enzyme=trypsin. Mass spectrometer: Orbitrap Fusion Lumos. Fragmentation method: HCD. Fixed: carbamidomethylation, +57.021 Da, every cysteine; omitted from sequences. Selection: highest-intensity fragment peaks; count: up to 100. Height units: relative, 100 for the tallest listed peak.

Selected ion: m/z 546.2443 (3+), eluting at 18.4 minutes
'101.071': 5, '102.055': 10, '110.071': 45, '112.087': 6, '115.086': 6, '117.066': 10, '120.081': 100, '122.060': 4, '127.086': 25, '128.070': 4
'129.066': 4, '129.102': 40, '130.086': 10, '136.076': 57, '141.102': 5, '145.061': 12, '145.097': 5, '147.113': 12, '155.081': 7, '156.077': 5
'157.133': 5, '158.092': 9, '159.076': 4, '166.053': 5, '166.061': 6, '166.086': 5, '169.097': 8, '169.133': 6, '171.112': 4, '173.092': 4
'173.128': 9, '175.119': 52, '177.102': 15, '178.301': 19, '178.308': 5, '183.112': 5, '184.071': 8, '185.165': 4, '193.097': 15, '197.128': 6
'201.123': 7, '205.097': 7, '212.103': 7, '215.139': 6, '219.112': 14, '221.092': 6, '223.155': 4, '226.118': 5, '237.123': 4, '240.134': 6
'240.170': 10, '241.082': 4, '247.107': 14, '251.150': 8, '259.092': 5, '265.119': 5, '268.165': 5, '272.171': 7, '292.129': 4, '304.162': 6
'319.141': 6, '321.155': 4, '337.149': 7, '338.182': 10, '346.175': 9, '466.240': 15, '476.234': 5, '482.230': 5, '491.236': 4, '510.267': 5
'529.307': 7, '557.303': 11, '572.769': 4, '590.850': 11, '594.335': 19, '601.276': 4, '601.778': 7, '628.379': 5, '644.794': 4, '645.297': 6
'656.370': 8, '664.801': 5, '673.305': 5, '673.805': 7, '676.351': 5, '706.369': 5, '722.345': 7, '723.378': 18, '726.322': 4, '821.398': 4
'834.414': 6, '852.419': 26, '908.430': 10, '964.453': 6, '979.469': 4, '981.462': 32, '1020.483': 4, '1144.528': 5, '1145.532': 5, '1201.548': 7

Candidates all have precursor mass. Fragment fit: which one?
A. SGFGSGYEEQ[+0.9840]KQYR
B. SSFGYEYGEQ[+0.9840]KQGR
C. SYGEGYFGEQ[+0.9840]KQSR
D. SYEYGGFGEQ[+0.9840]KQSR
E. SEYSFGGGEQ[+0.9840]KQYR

Candidate A. b and y ions that find a matching peak: 16 for A, 1 for B, 1 for C, 1 for D and 6 for E.

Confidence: 99%
Ions assigned: 120.081 imm F; 136.076 imm Y; 175.119 y1; 981.462 y7; 852.419 y6; 594.335 y4; 723.378 y5; 193.097 internal GY-CO; 177.102 internal GF-CO; 466.240 y3; 145.061 b2; 102.055 imm E; 338.182 y2; 117.066 a2; 158.092 y1-NH3; 205.097 internal GF; 1201.548 y9; 673.805 y11++ isotope; 221.092 internal GY; 645.297 y10++ isotope; 112.087 imm R-NH3; 834.414 y6-H2O; 1145.532 y8 isotope; 101.071 imm Q; 673.305 y11++; 482.230 y7-H2O++; 1144.528 y8; 259.092 internal EE; 644.794 y10++; 572.769 y8++; 601.276 y9++; 491.236 y7++; 292.129 b3; 241.082 internal EE-H2O; 321.155 y2-NH3